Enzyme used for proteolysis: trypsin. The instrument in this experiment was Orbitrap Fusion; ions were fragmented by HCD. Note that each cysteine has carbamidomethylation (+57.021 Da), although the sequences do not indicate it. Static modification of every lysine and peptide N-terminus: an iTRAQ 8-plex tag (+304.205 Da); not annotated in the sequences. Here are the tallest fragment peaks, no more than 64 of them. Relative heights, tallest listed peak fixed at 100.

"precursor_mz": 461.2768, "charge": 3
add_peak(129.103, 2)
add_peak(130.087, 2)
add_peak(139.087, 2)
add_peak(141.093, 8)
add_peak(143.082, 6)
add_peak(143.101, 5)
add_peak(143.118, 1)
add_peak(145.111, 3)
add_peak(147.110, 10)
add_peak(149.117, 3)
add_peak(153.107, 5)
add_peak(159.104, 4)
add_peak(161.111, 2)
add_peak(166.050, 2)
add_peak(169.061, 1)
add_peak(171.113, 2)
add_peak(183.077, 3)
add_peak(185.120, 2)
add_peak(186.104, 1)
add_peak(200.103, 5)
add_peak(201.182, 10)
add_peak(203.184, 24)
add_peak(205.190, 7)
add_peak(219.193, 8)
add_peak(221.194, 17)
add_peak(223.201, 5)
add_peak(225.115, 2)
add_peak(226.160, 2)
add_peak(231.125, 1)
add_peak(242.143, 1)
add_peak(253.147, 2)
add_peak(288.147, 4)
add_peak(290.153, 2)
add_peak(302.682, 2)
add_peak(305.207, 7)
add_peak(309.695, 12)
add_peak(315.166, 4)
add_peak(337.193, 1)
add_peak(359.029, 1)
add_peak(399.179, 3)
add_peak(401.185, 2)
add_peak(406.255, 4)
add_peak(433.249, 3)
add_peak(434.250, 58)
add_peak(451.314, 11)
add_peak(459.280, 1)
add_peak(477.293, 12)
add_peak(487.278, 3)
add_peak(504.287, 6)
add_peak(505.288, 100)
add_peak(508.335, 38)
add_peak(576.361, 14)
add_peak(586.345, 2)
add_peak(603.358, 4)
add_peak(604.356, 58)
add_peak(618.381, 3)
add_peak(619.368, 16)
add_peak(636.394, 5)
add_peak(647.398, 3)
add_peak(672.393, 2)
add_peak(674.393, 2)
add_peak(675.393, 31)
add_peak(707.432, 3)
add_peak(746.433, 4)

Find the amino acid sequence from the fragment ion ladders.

The precursor has m/z 461.2768 and charge 3+, which gives a neutral mass of 1380.809 Da.

Reading the y ions from the C-terminus, with water plus a proton (19.018) as the start:
y1 451.314: +432.296 = K(+304.21)
y2 508.335: +57.021 = G
y3 636.394: +128.059 = Q
y4 707.432: +71.038 = A
Final y -> MH+: 674.38 = an open gap

b ions in order from the N-terminus, measured from a proton (1.007):
b1 434.250: +433.243 = E with the terminal +304.21
b2 505.288: +71.038 = A
b3 604.356: +99.068 = V
b4 675.393: +71.037 = A
b5 746.433: +71.040 = A
Between the last b ion and the whole peptide (MH+ - H2O): 617.37 = an open gap

matched_peptide = EAVAAQGK; calculated_mass = 1380.819 Da.

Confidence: 99%
Assignments: 451.31 y1; 226.16 y1 2+; 508.34 y2; 636.39 y3; 707.43 y4; 434.25 b1; 505.29 b2; 604.36 b3; 675.39 b4; 746.43 b5; 618.38 y3-H2O; 619.37 y3-NH3; 487.28 b2-H2O; 586.35 b3-H2O; 406.26 a1; 477.29 a2; 576.36 a3; 647.40 a4; 143.08 AA internal; 143.12 AV-CO internal; 171.11 AV internal; 200.10 AQ internal